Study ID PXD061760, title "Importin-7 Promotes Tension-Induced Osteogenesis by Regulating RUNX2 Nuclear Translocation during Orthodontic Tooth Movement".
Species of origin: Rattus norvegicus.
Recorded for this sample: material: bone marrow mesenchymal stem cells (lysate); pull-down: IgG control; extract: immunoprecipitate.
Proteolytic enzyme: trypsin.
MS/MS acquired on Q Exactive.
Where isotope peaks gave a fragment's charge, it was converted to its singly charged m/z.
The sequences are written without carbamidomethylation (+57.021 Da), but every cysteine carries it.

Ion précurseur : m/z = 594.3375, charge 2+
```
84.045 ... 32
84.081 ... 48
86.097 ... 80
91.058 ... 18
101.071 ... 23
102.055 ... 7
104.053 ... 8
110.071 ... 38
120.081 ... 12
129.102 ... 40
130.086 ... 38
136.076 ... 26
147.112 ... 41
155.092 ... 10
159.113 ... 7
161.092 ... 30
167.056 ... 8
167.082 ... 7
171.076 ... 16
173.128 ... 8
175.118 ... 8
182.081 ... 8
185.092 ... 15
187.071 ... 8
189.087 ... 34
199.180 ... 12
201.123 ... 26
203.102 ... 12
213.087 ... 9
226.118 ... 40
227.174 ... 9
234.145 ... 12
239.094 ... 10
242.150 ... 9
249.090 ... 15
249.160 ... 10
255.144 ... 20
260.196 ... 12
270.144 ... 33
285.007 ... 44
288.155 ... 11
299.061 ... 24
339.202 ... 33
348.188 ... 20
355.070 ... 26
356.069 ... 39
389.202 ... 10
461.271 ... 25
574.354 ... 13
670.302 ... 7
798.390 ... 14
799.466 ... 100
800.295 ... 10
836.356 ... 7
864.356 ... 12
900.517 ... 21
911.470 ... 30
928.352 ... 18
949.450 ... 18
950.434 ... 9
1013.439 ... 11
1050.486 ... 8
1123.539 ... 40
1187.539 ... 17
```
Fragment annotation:
147.112,y1
234.145,y2
348.188,y3
461.271,y4
574.354,y5
799.466,y7
900.517,y8
189.087,b2
288.155,b3
389.202,b4
129.102,y1-H2O
130.086,y1-NH3
171.076,b2-H2O
270.144,b3-H2O
161.092,a2
339.202,int. PQI
84.045,immonium Q-NH3
84.081,immonium K-NH3
86.097,immonium L/I
101.071,immonium Q
Top hit: TSVTPQIINSK
Estimated probability: 0.99
Also possible: none close
Modified residues: none; Elemental formula: C51H90N14O18; Calculated monoisotopic mass: 1186.6558 Da; Precursor mass error: +3.9 ppm; Matched intensity: 48%; Cleavages seen: 8 of 10; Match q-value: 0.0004; Measured neutral mass: 1186.660 Da; Termini: one end was not made by the enzyme; Stretches of unproven order: T1-S2, P5-Q6